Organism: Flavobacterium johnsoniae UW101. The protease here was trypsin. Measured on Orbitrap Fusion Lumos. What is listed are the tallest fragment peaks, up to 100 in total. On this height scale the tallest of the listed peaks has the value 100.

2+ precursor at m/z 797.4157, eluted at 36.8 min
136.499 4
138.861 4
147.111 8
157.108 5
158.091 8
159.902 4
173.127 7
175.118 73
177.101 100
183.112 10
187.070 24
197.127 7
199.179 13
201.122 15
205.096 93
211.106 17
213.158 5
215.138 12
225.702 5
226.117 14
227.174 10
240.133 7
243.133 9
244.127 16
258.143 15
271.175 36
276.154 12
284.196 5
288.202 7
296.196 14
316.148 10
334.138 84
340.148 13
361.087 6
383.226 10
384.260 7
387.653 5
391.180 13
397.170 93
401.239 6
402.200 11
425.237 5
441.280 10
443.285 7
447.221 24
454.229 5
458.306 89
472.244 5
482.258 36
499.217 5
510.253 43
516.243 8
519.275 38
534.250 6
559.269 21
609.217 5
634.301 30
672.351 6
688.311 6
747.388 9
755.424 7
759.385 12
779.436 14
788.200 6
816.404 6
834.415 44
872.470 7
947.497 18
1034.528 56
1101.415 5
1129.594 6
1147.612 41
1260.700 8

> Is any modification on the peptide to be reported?
No modifications to list.

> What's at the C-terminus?
Lysine, written K.

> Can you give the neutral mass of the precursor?
1592.817 Da, i.e. (m/z − 1.00728) × 2.

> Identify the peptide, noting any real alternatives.
1) GFEILSISIDKDEK (confident, 99%)

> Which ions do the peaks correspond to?
147.111 [y1], 276.154 [y2], 391.180 [y3], 519.275 [y4], 634.301 [y5], 747.388 [y6], 834.415 [y7], 947.497 [y8], 1034.528 [y9], 1147.612 [y10], 1260.700 [y11], 205.096 [b2], 334.138 [b3], 447.221 [b4], 258.143 [y2-H2O], 816.404 [y7-H2O], 1129.594 [y10-H2O], 177.101 [a2], 173.127 [internal-LS-CO], 183.112 [internal-LS-H2O], 199.179 [internal-IL-CO], 201.122 [internal-LS], 215.138 [internal-EI-CO], 227.174 [internal-IL], 243.133 [internal-EI], 244.127 [internal-DK], 316.148 [internal-SID], 401.239 [internal-LSIS]